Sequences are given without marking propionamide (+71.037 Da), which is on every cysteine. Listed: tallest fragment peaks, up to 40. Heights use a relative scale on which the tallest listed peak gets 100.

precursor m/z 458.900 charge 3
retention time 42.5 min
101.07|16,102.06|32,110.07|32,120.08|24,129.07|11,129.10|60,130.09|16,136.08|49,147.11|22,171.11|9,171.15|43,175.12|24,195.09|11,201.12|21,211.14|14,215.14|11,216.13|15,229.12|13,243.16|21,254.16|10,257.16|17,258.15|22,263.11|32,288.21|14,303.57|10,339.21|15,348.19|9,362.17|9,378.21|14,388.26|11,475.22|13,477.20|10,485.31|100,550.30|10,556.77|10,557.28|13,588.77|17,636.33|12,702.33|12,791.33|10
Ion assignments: 147.11 -> y1; 388.26 -> y3; 485.31 -> y4; 243.16 -> y4^2; 263.11 -> b2; 362.17 -> b3; 477.20 -> b4; 791.33 -> b7; 129.10 -> y1-H2O; 130.09 -> y1-NH3; 257.16 -> y2-H2O; 258.15 -> y2-NH3; 339.21 -> internal-PIQ; 101.07 -> imm. Q; 102.06 -> imm. E
Sequences that fit:
1. VM(+31.99)VDANEVPIQK: 85%
Modified residues: dioxidation on M2
Chemical formula: C58H99N15O21S
Calculated mass: 1373.6861 Da
Share of listed intensity explained: 48%
Bonds covered: 7 of 11
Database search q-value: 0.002

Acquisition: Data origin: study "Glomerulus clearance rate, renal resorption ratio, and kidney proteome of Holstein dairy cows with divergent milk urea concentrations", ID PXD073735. The sample was prepared from Bos taurus. Sample details: strain: German Holstein; material: kidney cortex and medulla; medium: total mixed ration, 15% crude protein. Proteolytic enzyme: trypsin. Instrument used: Q Exactive HF.